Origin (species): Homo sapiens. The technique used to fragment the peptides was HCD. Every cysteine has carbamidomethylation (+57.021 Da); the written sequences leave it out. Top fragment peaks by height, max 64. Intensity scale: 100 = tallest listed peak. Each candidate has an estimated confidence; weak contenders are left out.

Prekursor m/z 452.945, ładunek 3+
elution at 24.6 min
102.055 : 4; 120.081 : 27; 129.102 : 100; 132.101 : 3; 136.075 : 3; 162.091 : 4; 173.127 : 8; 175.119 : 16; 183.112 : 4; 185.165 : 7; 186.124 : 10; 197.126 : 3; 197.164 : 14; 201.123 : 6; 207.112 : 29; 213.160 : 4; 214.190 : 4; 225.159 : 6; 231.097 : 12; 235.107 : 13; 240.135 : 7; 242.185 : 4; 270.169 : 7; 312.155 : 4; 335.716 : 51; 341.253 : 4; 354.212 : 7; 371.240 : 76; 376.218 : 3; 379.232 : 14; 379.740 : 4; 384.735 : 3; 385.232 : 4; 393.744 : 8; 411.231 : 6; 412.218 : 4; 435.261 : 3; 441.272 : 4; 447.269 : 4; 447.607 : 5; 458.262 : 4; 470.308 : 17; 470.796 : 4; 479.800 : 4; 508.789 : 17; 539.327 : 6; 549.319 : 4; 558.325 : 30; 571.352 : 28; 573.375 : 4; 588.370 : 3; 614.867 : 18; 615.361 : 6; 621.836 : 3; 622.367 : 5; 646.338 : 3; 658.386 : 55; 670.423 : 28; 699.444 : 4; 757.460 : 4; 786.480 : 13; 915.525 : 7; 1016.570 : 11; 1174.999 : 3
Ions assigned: y1 +R 175.119, y3 +PV 371.240, y3^2+ 186.124, y4 +V 470.308, y6 +ST 658.386, y8 +EK 915.525, y8^2+ 458.262, y9 +T 1016.570, y9^2+ 508.789, y10^2+ +V 558.325, y11^2+ +I 614.867, b2 +KI 242.185, b3 +V 341.253, b5 +TE 571.352, b6 +K 699.444, b7 +S 786.480, b7^2+ 393.744, y3-NH3 354.212, y10-H2O^2+ 549.319, b2-NH3 225.159, b7-H2O^2+ 384.735, b7-NH3^2+ 385.232, b8-H2O^2+ 435.261, a2 214.190, precursor-NH3^3+ 447.269, internal VT-CO 173.127, internal VT-H2O 183.112, internal IV-CO 185.165, internal VP 197.126, internal VT 201.123, internal IV 213.160, internal TE 231.097, imm(E) 102.055, precursor-NH3^3+ iso1 447.607
Top hit: KIVTEKSTVPVR
Estimated confidence: 99%
Calculated monoisotopic mass: 1355.8136 Da | Share of listed intensity explained: 53% | Protein: UDP-glucose 6-dehydrogenase (UGDH, O60701) | Protein positions: 124-135 | Observed mass: 1355.813 Da | Order not fixed by the main ion series: P10-V11